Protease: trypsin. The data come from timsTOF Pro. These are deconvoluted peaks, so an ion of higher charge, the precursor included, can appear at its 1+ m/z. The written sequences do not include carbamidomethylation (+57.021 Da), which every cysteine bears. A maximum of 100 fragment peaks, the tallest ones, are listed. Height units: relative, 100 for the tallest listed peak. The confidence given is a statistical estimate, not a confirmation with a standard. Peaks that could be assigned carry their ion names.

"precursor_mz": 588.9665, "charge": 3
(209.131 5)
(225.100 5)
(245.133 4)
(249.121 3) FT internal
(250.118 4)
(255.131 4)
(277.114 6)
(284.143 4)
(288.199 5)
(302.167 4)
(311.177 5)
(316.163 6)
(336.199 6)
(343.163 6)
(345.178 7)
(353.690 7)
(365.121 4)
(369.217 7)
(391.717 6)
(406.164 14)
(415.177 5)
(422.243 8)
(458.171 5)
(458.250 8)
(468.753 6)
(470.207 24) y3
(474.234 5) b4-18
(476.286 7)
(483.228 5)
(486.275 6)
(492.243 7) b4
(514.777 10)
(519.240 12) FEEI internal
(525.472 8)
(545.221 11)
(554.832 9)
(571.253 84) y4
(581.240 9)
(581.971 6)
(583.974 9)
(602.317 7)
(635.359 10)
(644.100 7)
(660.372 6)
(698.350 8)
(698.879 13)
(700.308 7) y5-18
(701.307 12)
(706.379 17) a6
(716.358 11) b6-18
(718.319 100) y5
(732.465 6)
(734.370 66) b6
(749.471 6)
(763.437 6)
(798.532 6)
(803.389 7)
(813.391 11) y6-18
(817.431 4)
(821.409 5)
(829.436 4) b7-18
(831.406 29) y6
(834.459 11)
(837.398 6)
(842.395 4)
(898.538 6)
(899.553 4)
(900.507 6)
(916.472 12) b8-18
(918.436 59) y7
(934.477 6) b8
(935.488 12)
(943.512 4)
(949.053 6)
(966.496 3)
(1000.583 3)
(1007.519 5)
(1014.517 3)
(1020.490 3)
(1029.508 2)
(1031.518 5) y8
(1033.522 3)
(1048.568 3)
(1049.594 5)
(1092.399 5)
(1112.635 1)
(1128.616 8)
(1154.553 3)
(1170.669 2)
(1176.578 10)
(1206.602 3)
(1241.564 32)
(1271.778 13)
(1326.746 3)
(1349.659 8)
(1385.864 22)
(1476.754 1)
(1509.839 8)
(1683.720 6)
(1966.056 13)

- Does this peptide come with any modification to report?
  No, nothing to report.

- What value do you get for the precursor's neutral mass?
  1763.878 Da, i.e. (m/z − 1.00728) × 3.

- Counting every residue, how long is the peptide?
  The peptide is 14 residues long.

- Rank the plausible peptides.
  * SKFEEILSLFTCYK (0.99)

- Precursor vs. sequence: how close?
  The theoretical value, m/z 588.9674, yields a relative error of -1.5 ppm.

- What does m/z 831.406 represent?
  It is y6 at m/z 831.406: the last 6 residues (LFTCYK), charge 1+.

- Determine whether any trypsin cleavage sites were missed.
  The missed-cleavage count is 1, with no cut after K2.

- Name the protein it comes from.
  Fanconi anemia group I protein homolog (Fanci, Q8K368), residues 765 to 778.